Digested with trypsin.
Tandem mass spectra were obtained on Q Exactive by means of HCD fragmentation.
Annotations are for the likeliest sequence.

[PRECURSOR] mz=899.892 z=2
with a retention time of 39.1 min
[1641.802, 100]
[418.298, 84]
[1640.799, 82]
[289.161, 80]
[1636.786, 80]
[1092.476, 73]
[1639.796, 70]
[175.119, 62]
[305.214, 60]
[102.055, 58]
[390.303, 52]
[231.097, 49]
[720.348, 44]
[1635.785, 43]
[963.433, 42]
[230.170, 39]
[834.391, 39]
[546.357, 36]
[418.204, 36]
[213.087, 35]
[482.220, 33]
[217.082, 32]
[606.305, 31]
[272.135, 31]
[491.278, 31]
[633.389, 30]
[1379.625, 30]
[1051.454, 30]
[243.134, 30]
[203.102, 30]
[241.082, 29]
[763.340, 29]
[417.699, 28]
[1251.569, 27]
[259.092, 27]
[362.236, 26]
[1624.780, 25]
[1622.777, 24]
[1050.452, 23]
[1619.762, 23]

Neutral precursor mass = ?
Subtract 1.00728 from the m/z and multiply the result by 2: 1797.769 Da.

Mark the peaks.
362.236 b1 +[TMTpro]-G, 491.278 b2 +E, 606.305 b3 +D, 720.348 b4 +N, 834.391 b5 +N, 963.433 b6 +E, 1092.476 b7 +E, 217.082 y2-H2O, 102.055 Imm-E, 305.214 whole tag

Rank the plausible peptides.
[TMTpro]-GEDNNEELEETES, 0.99

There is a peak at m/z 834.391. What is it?
Peak at m/z 834.391, assigned b5: the first 5 residues (GEDNN), charge 1+.

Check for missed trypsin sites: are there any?
It has none.

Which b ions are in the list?
b1, b2, b3, b4, b5, b6 and b7.